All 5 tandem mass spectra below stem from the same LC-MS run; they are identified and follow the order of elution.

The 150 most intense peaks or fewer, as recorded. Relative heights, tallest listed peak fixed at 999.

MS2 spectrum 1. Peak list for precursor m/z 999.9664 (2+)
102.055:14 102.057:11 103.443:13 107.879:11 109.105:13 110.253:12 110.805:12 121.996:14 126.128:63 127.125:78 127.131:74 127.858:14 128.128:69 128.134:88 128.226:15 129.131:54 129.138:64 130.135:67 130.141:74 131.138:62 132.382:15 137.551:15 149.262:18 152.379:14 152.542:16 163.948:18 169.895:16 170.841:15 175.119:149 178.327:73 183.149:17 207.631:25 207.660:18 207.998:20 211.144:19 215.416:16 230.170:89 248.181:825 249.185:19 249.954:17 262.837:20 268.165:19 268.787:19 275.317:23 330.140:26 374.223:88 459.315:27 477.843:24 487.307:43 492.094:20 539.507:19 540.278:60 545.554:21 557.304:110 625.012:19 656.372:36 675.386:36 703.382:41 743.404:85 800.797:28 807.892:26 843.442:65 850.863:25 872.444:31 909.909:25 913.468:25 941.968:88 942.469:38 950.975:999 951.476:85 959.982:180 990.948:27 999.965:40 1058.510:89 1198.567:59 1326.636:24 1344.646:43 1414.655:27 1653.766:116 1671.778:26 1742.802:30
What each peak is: 102.055 [immonium E], 126.128 [tag reporter], 127.125 [tag reporter], 127.131 [tag reporter], 128.128 [tag reporter], 128.134 [tag reporter], 129.131 [tag reporter], 129.138 [tag reporter], 130.135 [tag reporter], 130.141 [tag reporter], 131.138 [tag reporter], 175.119 [y1], 183.149 [internal-PL-CO], 211.144 [internal-PL], 230.170 [cleaved tag], 268.165 [internal-PLG], 330.140 [y3-NH3], 374.223 [b2], 459.315 [a3], 487.307 [b3], 540.278 [y5-NH3], 557.304 [y5], 656.372 [y6], 675.386 [a5], 703.382 [b5], 743.404 [y7], 843.442 [b7-H3PO4], 872.444 [y8], 950.975 [precursor-H3PO4(2+)], 951.476 [precursor-H3PO4(2+)+i], 999.965 [precursor(2+)], 1058.510 [y10], 1198.567 [y12-H3PO4], 1344.646 [b12-H3PO4], 1414.655 [y14-H3PO4]
ID: [TMT6plex]-GSISEAS[Phospho]GEESVPLGDR
Chance of being right: 0.99
Elemental formula: C76[13C]4H133N21[15N]O35P
Monoisotopic mass: 1997.9146 Da
Matched intensity: 59%
Bonds covered: 9 of 16
Source protein: Junctional sarcoplasmic reticulum protein 1 (Jsrp1, Q3MI48)
Protein positions: 222-238
Organism: Mus musculus

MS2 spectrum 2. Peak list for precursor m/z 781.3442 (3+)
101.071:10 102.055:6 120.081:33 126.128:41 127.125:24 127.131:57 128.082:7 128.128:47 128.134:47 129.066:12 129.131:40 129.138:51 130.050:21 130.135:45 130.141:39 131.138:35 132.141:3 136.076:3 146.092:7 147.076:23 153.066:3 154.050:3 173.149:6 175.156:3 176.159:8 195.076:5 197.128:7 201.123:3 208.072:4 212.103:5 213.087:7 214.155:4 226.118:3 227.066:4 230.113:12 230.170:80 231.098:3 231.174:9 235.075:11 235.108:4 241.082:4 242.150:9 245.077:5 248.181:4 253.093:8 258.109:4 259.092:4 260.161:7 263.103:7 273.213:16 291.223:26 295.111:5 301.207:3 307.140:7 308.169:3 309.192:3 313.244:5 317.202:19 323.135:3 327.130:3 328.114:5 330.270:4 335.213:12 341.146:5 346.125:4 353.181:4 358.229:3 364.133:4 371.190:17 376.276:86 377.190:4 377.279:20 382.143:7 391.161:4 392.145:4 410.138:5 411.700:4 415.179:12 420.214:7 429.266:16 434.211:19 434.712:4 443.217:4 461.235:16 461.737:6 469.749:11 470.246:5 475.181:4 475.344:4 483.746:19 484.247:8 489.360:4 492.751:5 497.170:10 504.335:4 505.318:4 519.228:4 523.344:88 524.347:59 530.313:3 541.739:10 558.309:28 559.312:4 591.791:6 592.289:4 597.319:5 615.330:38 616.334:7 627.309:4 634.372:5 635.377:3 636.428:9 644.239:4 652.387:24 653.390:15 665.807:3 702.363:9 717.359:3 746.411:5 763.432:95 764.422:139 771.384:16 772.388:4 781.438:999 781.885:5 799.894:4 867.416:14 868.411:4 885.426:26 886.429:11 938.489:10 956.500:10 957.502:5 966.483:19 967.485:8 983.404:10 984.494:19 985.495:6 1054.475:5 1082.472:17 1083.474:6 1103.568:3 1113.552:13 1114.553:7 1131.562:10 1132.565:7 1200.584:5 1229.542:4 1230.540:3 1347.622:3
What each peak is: 101.071 [immonium Q], 102.055 [immonium E], 120.081 [immonium F], 126.128 [tag reporter], 127.125 [tag reporter], 127.131 [tag reporter], 128.128 [tag reporter], 128.134 [tag reporter], 129.066 [y1-H2O], 129.131 [tag reporter], 129.138 [tag reporter], 130.135 [tag reporter], 130.141 [tag reporter], 131.138 [tag reporter], 132.141 [tag reporter+i], 147.076 [y1], 230.170 [cleaved tag], 231.174 [cleaved tag+i], 242.150 [y2-H2O], 258.109 [internal-GAE], 260.161 [y2], 273.213 [a1], 301.207 [b1], 358.229 [b2], 364.133 [internal-FSM[Oxidation]-H2O], 371.190 [y3-NH3], 382.143 [internal-FSM[Oxidation]], 391.161 [internal-FDQ], 410.138 [internal-M[Oxidation]FD], 429.266 [b3], 497.170 [internal-SM[Oxidation]FD], 530.313 [a4], 558.309 [b4], 559.312 [b4+i], 597.319 [b5-H2O], 615.330 [b5], 616.334 [b5+i], 702.363 [b6], 771.384 [b7-H3PO4], 772.388 [b7-H3PO4+i], 885.426 [b8-H3PO4], 886.429 [b8-H3PO4+i], 983.404 [b8], 984.494 [b9-H3PO4], 985.495 [b9-H3PO4+i], 1054.475 [a9], 1082.472 [b9], 1083.474 [b9+i], 1131.562 [b10-H3PO4], 1132.565 [b10-H3PO4+i], 1229.542 [b10], 1230.540 [b10+i]
ID: [TMT6plex]-AGAEGSS[Phospho]NVFSM[Oxidation]FDQTQIQ
Chance of being right: 0.95
Elemental formula: C93[13C]4H150N24[15N]O38PS
Monoisotopic mass: 2341.0136 Da
Matched intensity: 31%
Bonds covered: 11 of 18
Source protein: Myosin regulatory light chain 11 (Myl11, P97457)
Protein positions: 10-28
Organism: Mus musculus

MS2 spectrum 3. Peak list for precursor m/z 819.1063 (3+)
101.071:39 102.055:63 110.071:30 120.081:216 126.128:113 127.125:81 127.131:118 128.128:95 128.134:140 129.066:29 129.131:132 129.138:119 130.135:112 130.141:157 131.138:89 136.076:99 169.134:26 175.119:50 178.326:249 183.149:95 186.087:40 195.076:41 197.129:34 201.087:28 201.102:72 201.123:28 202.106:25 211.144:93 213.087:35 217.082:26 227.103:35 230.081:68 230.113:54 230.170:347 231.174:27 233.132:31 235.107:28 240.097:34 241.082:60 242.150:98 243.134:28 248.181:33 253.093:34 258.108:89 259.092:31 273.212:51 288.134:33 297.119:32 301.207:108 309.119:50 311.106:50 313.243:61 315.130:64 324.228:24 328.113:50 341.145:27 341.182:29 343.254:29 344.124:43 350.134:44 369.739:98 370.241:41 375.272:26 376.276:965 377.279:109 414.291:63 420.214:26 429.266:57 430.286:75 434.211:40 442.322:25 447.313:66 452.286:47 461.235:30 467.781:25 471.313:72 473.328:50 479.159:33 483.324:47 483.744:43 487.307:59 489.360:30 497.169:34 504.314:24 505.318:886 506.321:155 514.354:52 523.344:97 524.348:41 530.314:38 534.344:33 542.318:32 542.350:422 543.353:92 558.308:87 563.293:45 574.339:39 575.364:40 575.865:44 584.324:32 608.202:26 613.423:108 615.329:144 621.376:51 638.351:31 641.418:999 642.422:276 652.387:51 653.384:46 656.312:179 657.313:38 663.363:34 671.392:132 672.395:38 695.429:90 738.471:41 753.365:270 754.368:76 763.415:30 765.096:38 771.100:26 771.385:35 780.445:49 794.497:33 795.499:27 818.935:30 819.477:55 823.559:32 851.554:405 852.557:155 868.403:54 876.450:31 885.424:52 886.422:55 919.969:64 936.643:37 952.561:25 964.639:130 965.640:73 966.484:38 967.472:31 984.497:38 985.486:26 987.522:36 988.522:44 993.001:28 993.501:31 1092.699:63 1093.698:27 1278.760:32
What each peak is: 101.071 [immonium Q], 102.055 [immonium E], 126.128 [tag reporter], 127.125 [tag reporter], 127.131 [tag reporter], 128.128 [tag reporter], 128.134 [tag reporter], 129.066 [internal-GA], 129.131 [tag reporter], 129.138 [tag reporter], 130.135 [tag reporter], 130.141 [tag reporter], 131.138 [tag reporter], 136.076 [immonium Y], 169.134 [internal-VP-CO], 183.149 [internal-PL-CO], 186.087 [internal-QG], 197.129 [internal-VP], 211.144 [internal-PL], 230.170 [cleaved tag], 231.174 [cleaved tag+i], 242.150 [internal-IQ], 273.212 [a1], 297.119 [internal-QGE-H2O], 301.207 [b1], 311.106 [internal-YM[Oxidation]], 315.130 [internal-QGE], 324.228 [internal-PLI], 350.134 [internal-GEY], 376.276 [y1], 377.279 [y1+i], 414.291 [b2], 452.286 [internal-PLIQ], 471.313 [b3], 487.307 [y2-H2O], 497.169 [internal-GEYM[Oxidation]], 505.318 [y2], 506.321 [y2+i], 514.354 [a4], 542.350 [b4], 543.353 [b4+i], 613.423 [a5], 638.351 [internal-PLIQGE], 641.418 [b5], 642.422 [b5+i], 738.471 [b6], 823.559 [a7], 851.554 [b7], 852.557 [b7+i], 936.643 [a8], 964.639 [b8], 965.640 [b8+i], 1092.699 [b9], 1093.698 [b9+i], 1278.760 [b11]
ID: [TMT6plex]-AIGAVPLIQGEYM[Oxidation]IPC[Methylthio]EK[TMT6plex] at M+3
Chance of being right: 0.98
Elemental formula: C104[13C]8H184N22[15N]2O30S3
Monoisotopic mass: 2451.2981 Da
Matched intensity: 61%
Bonds covered: 12 of 17

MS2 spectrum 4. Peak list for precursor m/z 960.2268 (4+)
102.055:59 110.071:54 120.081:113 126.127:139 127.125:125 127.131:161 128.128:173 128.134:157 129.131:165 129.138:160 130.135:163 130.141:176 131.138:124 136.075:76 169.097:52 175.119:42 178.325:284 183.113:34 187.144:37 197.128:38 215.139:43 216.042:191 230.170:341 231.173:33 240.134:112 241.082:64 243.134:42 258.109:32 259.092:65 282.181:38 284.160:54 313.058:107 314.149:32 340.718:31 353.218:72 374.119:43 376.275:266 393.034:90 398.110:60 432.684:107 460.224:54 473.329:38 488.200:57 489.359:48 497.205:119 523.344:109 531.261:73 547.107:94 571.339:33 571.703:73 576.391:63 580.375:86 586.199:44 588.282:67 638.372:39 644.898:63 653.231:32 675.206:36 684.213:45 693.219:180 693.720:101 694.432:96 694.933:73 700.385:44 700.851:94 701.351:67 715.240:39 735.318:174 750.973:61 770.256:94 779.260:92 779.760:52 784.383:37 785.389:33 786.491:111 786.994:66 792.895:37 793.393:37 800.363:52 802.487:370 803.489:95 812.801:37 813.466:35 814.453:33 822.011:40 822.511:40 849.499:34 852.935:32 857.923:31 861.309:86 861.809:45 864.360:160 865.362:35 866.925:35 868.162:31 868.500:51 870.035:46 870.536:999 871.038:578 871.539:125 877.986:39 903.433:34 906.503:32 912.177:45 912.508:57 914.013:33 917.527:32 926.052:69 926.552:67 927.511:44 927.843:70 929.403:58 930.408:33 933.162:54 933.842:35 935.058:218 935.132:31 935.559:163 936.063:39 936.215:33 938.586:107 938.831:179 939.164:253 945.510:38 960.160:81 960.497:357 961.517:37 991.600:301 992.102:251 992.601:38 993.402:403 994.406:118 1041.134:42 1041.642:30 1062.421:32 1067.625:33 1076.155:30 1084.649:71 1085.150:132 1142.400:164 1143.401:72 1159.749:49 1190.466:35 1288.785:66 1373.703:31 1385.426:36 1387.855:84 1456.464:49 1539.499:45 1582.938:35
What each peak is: 102.055 [immonium E], 126.127 [tag reporter], 127.125 [tag reporter], 127.131 [tag reporter], 128.128 [tag reporter], 128.134 [tag reporter], 129.131 [tag reporter], 129.138 [tag reporter], 130.135 [tag reporter], 130.141 [tag reporter], 131.138 [tag reporter], 136.075 [immonium Y], 216.042 [immonium Y(ph)], 230.170 [cleaved tag], 231.173 [cleaved tag+i], 240.134 [internal-PAA], 353.218 [y4(2+)], 376.275 [y1], 460.224 [b2], 489.359 [y2], 531.261 [b3], 576.391 [y3], 580.375 [y6(2+)], 588.282 [b4], 644.898 [y7(2+)], 694.432 [y8(2+)], 694.933 [y8(2+)+i], 735.318 [b5], 750.973 [y9(2+)], 786.491 [y10(2+)], 786.994 [y10(2+)+i], 802.487 [y5], 803.489 [y5+i], 822.011 [y11(2+)], 822.511 [y11(2+)+i], 870.536 [y12(2+)], 871.038 [y12(2+)+i], 871.539 [y12(2+)+2i], 926.052 [y13-H2O(2+)], 926.552 [y13-H2O(2+)+i], 935.058 [y13(2+)], 935.559 [y13(2+)+i], 936.063 [y13(2+)+2i], 991.600 [y14(2+)], 992.102 [y14(2+)+i], 992.601 [y14(2+)+2i], 1041.134 [y15(2+)], 1041.642 [y15(2+)+i], 1084.649 [y16(2+)], 1085.150 [y16(2+)+i], 1159.749 [y6], 1288.785 [y7], 1387.855 [y8], 1539.499 [b11-NH3]
ID: [TMT6plex]-N[Deamidated]DAGM[Oxidation]QEC[Methylthio]Y[Phospho]ATLSVLEPAAIVEK[TMT6plex]PESIK[TMT6plex] at M+1
Chance of being right: 0.90
Elemental formula: C155[13C]12H274N34[15N]3O56PS3
Monoisotopic mass: 3835.8944 Da
Matched intensity: 54%
Bonds covered: 20 of 27
Source protein: Titin (Ttn, A2ASS6)
Protein positions: 8457-8484
Organism: Mus musculus

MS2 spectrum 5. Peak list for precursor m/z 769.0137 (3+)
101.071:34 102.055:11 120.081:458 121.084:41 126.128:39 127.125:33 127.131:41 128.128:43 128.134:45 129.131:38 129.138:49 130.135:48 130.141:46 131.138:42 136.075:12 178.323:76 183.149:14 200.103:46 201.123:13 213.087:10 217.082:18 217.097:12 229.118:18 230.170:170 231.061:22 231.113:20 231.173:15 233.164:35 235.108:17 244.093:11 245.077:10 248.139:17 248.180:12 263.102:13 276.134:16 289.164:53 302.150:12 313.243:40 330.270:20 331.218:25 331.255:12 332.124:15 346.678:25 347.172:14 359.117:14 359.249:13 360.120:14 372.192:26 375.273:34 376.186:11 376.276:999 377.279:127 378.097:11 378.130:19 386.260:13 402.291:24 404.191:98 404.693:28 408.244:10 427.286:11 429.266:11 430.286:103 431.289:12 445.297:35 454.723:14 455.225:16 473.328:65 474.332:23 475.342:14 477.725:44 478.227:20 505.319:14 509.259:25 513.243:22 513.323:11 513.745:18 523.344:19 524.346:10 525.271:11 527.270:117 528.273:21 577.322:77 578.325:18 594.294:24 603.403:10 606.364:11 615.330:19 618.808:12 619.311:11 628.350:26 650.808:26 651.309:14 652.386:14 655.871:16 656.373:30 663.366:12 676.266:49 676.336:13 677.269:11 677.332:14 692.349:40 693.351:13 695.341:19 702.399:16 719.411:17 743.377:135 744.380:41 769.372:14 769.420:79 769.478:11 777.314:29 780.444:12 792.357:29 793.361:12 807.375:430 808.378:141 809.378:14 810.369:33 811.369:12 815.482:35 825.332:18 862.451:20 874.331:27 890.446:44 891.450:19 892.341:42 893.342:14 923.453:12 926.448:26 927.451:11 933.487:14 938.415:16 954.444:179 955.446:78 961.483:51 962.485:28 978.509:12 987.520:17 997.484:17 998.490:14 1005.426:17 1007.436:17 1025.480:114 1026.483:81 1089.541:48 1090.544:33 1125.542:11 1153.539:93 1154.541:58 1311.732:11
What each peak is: 101.071 [immonium Q], 120.081 [immonium F], 121.084 [immonium F+i], 126.128 [tag reporter], 127.125 [tag reporter], 127.131 [tag reporter], 128.128 [tag reporter], 128.134 [tag reporter], 129.131 [tag reporter], 129.138 [tag reporter], 130.135 [tag reporter], 130.141 [tag reporter], 131.138 [tag reporter], 200.103 [internal-AQ], 201.123 [internal-LD-CO], 217.082 [internal-DT], 229.118 [internal-LD], 230.170 [cleaved tag], 231.061 [internal-DD], 231.173 [cleaved tag+i], 235.108 [internal-DF-CO], 248.139 [internal-QF-CO], 263.102 [internal-DF], 276.134 [internal-QF], 331.218 [b1], 347.172 [internal-FAQ], 359.249 [y1-NH3], 376.186 [internal-FLD], 376.276 [y1], 377.279 [y1+i], 378.097 [internal-M[Oxidation]DD], 378.130 [internal-DDF], 402.291 [a2], 430.286 [b2], 431.289 [b2+i], 509.259 [y2-H2O], 513.323 [b3-CH4SO], 527.270 [y2], 528.273 [y2+i], 577.322 [b3], 578.325 [b3+i], 628.350 [b4-CH4SO], 676.266 [y3], 677.269 [y3+i], 692.349 [b4], 693.351 [b4+i], 743.377 [b5-CH4SO], 744.380 [b5-CH4SO+i], 777.314 [y4], 807.375 [b5], 808.378 [b5+i], 809.378 [b5+2i], 874.331 [y5-H2O], 890.446 [b6-CH4SO], 891.450 [b6-CH4SO+i], 892.341 [y5], 893.342 [y5+i], 926.448 [a6], 927.451 [a6+i], 954.444 [b6], 955.446 [b6+i], 961.483 [b7-CH4SO], 962.485 [b7-CH4SO+i], 997.484 [a7], 998.490 [a7+i], 1005.426 [y6], 1025.480 [b7], 1026.483 [b7+i], 1089.541 [b8-CH4SO], 1090.544 [b8-CH4SO+i], 1125.542 [a8], 1153.539 [b8], 1154.541 [b8+i]
ID: [TMT6plex]-TVM[Oxidation]DDFAQFLDTC[Methylthio]C[Trioxidation]K[TMT6plex]
Chance of being right: 0.90
Elemental formula: C91[13C]8H155N19[15N]2O33S4
Monoisotopic mass: 2304.0188 Da
Matched intensity: 75%
Bonds covered: 14 of 14
Source protein: Albumin (Alb, P07724)
Protein positions: 570-584
Organism: Mus musculus

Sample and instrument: Organism: Mus musculus. Experimental condition: strain: C57BL/6J; material: quadriceps muscle; extract: TiO2 phosphopeptide enrichment (acetyl-lysine flow-through); sex: male; mixed groups: young, aged, aged + Corylin, pooled reference. Proteins were cut into peptides with trypsin. MS used: Orbitrap Fusion Lumos.